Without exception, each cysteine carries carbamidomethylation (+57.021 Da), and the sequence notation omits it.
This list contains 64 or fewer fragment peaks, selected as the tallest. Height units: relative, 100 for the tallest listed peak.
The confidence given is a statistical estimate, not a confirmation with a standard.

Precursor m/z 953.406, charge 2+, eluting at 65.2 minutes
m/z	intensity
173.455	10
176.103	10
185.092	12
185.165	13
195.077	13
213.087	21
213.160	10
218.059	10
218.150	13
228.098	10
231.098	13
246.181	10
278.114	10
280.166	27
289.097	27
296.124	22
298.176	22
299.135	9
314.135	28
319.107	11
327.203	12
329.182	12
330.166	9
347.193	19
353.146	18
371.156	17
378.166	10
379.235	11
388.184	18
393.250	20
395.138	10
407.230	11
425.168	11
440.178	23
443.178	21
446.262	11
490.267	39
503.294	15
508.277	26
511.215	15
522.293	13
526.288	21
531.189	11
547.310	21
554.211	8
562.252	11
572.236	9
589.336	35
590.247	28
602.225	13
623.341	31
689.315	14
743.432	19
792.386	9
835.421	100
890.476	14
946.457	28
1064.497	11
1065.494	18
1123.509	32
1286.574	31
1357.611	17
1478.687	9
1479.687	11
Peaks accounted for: 246.181 y2, 393.250 y3, 522.293 y4, 623.341 y5, 835.421 y7, 1123.509 y9, 1286.574 y10, 1357.611 y11, 231.098 b2, 946.457 y8-NH3, 213.087 b2-H2O, 314.135 b3-H2O, 371.156 b4-H2O, 531.189 b5-H2O, 602.225 b6-H2O, 289.097 internal GCA, 319.107 internal TGC, 378.166 internal TEF, 395.138 internal CAY, 443.178 internal PDTE, 590.247 internal PDTEF, 689.315 internal PDTEFV
Match: ETTGCAYCQPDTEFVK - 99%
Modifications: only the fixed ones; Calculated mass: 1904.7921 Da; Explained intensity: 44%; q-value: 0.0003; Protein match: Pyruvate synthase (nifJ, D5RD18); Taxon: Fusobacterium nucleatum; Order taken from the database: E1-T2, T3-C5, C8-Q9, P10-D11, V15-K16
Probably co-isolated: IVNVGDGAISANSSDAVTGR/2 at m/z 951.98, with 213.160 b2, 327.203 b3, 503.294 y5, 792.386 y8, 1064.497 y11

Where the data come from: The sample was prepared from Fusobacterium nucleatum subsp. nucleatum ATCC 23726. Sample details: strain: ATCC 23726; material: cells; genome: NZ_CP028109.1. The digesting enzyme was trypsin. For these measurements the instrument was Orbitrap Fusion and fragmentation was done by HCD.